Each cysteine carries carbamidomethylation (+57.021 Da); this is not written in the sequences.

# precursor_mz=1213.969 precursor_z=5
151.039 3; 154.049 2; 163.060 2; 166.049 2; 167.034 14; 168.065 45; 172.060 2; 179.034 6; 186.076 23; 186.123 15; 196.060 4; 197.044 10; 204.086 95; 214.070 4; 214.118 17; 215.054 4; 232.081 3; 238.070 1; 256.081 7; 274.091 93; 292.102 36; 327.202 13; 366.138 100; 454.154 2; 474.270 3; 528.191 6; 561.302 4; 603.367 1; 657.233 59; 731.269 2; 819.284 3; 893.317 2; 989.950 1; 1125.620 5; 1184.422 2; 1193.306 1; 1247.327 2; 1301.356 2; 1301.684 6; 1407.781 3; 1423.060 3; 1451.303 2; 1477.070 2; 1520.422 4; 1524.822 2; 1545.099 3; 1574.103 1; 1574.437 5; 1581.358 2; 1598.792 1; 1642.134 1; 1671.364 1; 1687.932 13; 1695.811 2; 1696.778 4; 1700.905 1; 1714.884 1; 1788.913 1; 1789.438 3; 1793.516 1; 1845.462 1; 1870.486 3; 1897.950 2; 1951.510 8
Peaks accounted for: -
Candidates: unidentified

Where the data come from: The sample: material: plasma. The peptides come from proteins digested with trypsin. The technique used to fragment the peptides was HCD.